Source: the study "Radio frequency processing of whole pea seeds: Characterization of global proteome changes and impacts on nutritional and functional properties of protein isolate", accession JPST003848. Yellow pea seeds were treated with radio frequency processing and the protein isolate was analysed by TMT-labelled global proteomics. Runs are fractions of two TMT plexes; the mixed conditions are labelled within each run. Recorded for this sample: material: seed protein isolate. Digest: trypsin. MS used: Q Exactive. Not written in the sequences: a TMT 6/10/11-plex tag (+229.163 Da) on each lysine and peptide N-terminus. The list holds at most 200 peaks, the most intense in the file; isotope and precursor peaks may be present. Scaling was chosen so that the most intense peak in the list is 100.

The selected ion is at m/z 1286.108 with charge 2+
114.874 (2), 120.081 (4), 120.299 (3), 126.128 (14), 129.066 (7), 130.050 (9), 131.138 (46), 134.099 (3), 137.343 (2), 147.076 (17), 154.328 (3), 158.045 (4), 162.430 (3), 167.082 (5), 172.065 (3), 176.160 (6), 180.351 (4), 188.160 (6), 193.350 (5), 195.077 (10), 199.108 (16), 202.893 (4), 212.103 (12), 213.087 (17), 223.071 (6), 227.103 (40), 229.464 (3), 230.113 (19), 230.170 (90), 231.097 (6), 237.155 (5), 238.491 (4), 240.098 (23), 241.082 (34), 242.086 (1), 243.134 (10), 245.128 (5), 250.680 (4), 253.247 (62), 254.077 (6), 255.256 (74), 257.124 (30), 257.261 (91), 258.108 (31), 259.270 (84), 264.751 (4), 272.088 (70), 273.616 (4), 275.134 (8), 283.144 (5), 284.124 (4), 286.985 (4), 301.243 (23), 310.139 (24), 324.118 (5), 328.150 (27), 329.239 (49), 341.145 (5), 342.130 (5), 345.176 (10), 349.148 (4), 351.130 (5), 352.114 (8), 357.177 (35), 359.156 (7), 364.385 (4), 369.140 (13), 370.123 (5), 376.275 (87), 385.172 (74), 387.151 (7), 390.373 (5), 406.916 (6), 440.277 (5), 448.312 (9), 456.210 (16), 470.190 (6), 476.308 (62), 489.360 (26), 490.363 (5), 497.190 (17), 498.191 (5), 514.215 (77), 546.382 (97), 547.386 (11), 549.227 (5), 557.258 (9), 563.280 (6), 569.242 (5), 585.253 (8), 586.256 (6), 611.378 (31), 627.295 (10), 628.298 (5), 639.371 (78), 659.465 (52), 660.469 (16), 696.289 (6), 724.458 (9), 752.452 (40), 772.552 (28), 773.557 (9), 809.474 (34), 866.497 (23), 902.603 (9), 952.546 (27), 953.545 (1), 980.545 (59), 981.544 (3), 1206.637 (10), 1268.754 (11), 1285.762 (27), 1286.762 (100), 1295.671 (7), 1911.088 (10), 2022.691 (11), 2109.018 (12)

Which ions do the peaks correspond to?
y1+ +Q at 147.076; y2+ +Q at 275.134; b1+ +V at 329.239; b2+ +F at 476.308; b3+ +Y at 639.371; b4+ +L at 752.452; b5+ +G at 809.474; b6+ +G at 866.497; b7+ +N at 980.545; b9+ +PE at 1206.637; y1-H2O+ at 129.066; y2-H2O+ at 257.124; y2-NH3+ at 258.108; y3-NH3+ at 387.151; a1+ at 301.243; a2+ at 448.312; a3+ at 611.378; a4+ at 724.458; a7+ at 952.546; internal PET-H2O at 310.139; internal PET at 328.150; internal NPE at 341.145; internal ETQ at 359.156; internal PETQ at 456.210; internal PETQE at 585.253; imm F at 120.081; cleaved tag at 230.170; reporter ion at 126.128; reporter ion at 131.138; internal PETQE isotope at 586.256; a7+ isotope at 953.545; b7+ isotope at 981.544

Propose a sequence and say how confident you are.
VFYLGGNPETEFPETQEEQQ (99%)

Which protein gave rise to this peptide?
Legumin J (LEGJ, P05692, Pisum sativum), residues 184 to 203 (other genes whose proteins hold it: 4).

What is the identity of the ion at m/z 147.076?
You are looking at y1+ at m/z 147.076, which corresponds to the last residue (Q), charge 1+.